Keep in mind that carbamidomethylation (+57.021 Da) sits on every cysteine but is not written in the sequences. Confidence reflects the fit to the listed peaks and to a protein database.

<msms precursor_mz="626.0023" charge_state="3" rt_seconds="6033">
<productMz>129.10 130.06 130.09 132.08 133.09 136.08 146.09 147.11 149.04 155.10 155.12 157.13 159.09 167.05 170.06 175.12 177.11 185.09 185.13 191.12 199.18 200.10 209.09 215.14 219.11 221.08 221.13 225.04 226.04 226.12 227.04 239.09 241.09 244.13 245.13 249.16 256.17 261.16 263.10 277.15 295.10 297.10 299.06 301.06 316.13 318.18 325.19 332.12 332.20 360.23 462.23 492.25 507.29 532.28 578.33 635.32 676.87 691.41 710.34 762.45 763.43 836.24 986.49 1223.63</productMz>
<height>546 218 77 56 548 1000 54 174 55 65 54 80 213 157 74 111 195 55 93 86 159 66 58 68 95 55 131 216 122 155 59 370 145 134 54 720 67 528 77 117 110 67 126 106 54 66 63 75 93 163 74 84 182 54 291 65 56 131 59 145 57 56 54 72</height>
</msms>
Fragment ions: 147.11 = y1 | 261.16 = y2 | 360.23 = y3 | 507.29 = y4 | 578.33 = y5 | 691.41 = y6 | 762.45 = y7 | 1223.63 = y11 | 277.15 = b2 | 986.49 = b8 | 129.10 = y1-H2O | 130.09 = y1-NH3 | 244.13 = y2-NH3 | 318.18 = b5-H2O++ | 249.16 = a2 | 157.13 = internal AL-CO | 185.13 = internal AL | 191.12 = internal FA-CO | 200.10 = internal AQ | 219.11 = internal FA | 256.17 = internal ALA | 263.10 = internal DF | 332.20 = internal LAF | 462.23 = internal KDFA | 492.25 = internal TFKD | 136.08 = Y immonium
Peptide matches:
1. LYTFKDFAQALAFVNK (confidence 0.99)
Mass error: -4.3 ppm
Bond coverage: 10 of 15
Source protein: Putative pterin-4-alpha-carbinolamine dehydratase (NITMOv2_0037, A0A0K2G692)
Position in protein: 45-60
Residues whose order the peaks leave open: L1-Y2, T3-K5, D6-A8

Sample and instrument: The biological source of the sample is Nitrospira moscoviensis. Experimental condition: run type: fraction series; strain: M-1; genome: NZ_CP011801.1; material: cells; medium: NOB mineral salts medium with nitrite; setting: membrane bioreactor, steady state; extract: soluble protein fraction, high pH reversed-phase fractionated; fraction: high pH fraction 8. The digestion used trypsin. Analysis was carried out on Q Exactive.